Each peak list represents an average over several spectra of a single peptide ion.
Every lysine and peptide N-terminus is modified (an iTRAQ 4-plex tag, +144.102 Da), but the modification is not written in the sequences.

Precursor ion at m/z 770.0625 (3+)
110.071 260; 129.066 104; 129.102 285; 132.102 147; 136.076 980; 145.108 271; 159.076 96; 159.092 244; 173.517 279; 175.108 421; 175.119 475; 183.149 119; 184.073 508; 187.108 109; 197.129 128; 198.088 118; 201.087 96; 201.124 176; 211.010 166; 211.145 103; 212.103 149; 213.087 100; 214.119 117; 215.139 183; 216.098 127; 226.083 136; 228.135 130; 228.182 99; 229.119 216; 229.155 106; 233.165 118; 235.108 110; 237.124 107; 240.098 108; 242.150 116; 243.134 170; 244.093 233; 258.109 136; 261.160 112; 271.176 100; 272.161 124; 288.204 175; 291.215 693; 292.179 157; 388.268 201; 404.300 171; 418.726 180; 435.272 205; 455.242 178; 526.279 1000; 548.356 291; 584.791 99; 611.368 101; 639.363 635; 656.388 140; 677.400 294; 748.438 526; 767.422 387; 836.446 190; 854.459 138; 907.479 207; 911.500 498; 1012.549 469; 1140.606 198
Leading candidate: FYALQSANEQTYAELFIR
Conf.: confident
Modified residues: only the fixed ones
Monoisotopic mass: 2307.1657 Da
Matched intensity: 62%
Order not shown by the fragments: A7-E9
Ions assigned: 175.119 y1, 288.204 y2, 435.272 y3, 548.356 y4, 677.400 y5, 748.438 y6, 911.500 y7, 1012.549 y8, 1140.606 y9, 292.179 b1, 455.242 b2, 526.279 b3, 639.363 b4, 767.422 b5, 854.459 b6, 271.176 y2-NH3, 836.446 b6-H2O, 907.479 b7-H2O, 611.368 a4, 159.076 internal SA, 198.088 internal QS-H2O, 201.087 internal AE, 215.139 internal EL-CO, 216.098 internal QS, 226.083 internal NE-H2O, 233.165 internal LF-CO, 235.108 internal YA, 240.098 internal EQ-H2O, 242.150 internal LQ, 243.134 internal EL, 244.093 internal NE, 258.109 internal EQ, 261.160 internal LF, 136.076 immonium Y, 145.108 intact tag

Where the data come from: Species: Plasmodium falciparum. Acquired with HCD fragmentation.